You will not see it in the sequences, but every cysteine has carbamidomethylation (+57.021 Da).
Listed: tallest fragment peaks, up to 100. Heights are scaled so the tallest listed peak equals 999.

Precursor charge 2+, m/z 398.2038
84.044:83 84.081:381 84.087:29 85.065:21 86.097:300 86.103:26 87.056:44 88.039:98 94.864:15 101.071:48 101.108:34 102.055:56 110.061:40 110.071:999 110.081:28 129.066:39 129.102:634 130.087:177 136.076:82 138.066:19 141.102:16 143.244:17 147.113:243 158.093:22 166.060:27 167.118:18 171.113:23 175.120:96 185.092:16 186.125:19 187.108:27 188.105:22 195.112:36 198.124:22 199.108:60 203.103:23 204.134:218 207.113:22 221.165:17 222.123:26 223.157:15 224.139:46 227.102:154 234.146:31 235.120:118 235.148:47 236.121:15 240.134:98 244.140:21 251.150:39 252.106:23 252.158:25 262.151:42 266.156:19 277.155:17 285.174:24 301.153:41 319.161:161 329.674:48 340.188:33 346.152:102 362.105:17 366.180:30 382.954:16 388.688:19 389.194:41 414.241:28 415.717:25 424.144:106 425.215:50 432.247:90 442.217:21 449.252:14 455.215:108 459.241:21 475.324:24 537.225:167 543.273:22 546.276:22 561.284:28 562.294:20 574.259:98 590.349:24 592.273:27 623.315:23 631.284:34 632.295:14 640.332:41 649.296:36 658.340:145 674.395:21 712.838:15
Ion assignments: [(147.113, "y1"), (204.134, "y2"), (319.161, "y3"), (432.247, "y4"), (561.284, "y5"), (658.340, "y6"), (329.674, "y6^2+"), (235.120, "b2"), (592.273, "b5"), (649.296, "b6"), (129.102, "y1-18"), (130.087, "y1-17"), (186.125, "y2-18"), (187.108, "y2-17"), (301.153, "y3-18"), (543.273, "y5-18"), (640.332, "y6-18"), (346.152, "b3-18"), (574.259, "b5-18"), (631.284, "b6-18"), (389.194, "precursor-18^2+"), (199.108, "internal PE-28"), (227.102, "internal PE"), (340.188, "internal PEI"), (455.215, "internal PEIN(deam)"), (84.044, "imm(E-18)"), (84.081, "imm(K-17)"), (86.097, "imm(L/I)"), (101.108, "imm(K)"), (102.055, "imm(E)"), (110.071, "imm(H)")]
Candidate peptides:
* HPEIN(deam)GK (confidence 0.99)
Formula: C34H54N10O12
Mass error: +1.0 ppm
Intensity explained: 69%
Bond coverage: 6 of 6
Observed mass: 794.393 Da

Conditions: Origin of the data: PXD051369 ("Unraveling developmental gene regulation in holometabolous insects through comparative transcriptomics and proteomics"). Sample origin: Bombyx mori. The sample was digested using trypsin. For these measurements the instrument was Orbitrap Exploris 480 and fragmentation was done by HCD.